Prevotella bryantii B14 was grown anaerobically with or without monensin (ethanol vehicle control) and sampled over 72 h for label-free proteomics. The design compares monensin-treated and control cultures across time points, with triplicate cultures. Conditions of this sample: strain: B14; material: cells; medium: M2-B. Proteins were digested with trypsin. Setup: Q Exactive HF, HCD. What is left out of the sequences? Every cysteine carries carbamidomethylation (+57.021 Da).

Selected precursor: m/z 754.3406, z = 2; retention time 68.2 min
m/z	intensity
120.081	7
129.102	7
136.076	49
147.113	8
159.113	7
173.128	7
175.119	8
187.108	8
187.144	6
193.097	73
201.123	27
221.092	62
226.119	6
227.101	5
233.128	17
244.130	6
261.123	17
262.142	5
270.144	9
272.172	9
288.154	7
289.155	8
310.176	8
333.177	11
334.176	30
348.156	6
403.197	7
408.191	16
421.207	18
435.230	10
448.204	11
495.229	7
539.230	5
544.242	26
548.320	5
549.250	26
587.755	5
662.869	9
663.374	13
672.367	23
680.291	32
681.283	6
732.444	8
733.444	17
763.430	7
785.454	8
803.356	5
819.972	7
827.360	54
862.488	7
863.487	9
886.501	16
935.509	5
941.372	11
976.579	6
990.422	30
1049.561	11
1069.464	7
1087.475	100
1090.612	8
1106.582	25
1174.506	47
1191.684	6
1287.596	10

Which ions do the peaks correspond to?
y1 = 147.113, y2 = 262.142, y3 = 333.177, y4 = 448.204, y5 = 549.250, y6 = 680.291, y7 = 827.360, y8 = 990.422, y9 = 1087.475, y9++ = 544.242, y10 = 1174.506, y10++ = 587.755, y11 = 1287.596, b2 = 221.092, b3 = 334.176, b4 = 421.207, y1-H2O = 129.102, y2-H2O = 244.130, y9-H2O = 1069.464, b4-H2O = 403.197, a2 = 193.097, int. LS-CO = 173.128, int. LS = 201.123, int. PY-CO = 233.128, int. PY = 261.123, int. SPY = 348.156, int. PYF = 408.191, int. PYFM = 539.230, immonium F = 120.081, immonium Y = 136.076

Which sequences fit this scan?
GYLSPYFMTDADK
Posterior probability: 99%
Not ruled out: none

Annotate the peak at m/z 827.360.
m/z 827.360 represents y7, namely the last 7 residues (FMTDADK), charge 1+.